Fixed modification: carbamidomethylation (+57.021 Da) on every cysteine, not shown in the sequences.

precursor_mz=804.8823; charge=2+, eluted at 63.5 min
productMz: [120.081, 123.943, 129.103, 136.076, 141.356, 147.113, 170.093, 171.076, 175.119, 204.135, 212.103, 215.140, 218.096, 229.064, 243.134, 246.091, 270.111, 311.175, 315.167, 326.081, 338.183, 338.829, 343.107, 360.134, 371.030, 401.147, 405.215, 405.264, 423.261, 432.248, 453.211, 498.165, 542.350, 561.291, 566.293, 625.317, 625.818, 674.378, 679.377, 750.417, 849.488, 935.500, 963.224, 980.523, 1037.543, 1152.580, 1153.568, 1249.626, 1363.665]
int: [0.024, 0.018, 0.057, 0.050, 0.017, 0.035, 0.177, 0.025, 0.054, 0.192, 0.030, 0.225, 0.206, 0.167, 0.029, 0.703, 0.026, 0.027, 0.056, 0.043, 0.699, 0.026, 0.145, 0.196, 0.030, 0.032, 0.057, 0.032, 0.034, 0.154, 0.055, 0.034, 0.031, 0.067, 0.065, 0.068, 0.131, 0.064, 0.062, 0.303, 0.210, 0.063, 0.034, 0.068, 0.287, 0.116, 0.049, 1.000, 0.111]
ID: NMNPDGMVALLDYR
Estimated confidence: 0.99
Next best: none
Mods: none | Molecular formula: C68H109N19O22S2 | Precursor error: +4.0 ppm | Source protein: Translationally-controlled tumor protein (TPT1, P13693) | Residues: 139-152 | Taxon: Homo sapiens | Precursor neutral mass: 1607.750 Da | Order taken from the database: N1-M2
Peaks accounted for:
y11 1249.626
b2 246.091
y2 338.183
y6 750.417
y9 1037.543
y7 849.488
a2 218.096
b3 360.134
b2-NH3 229.064
b3-NH3 343.107
y10 1152.580
y12 1363.665
y11 2+ 625.317
y8 980.523
y4 566.293
y5 679.377
y3 453.211
y1 175.119
Imm-Y 136.076
int. PDGM 401.147
int. NP 212.103
int. PDG 270.111

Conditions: Source organism: Homo sapiens. The fragments were produced by HCD.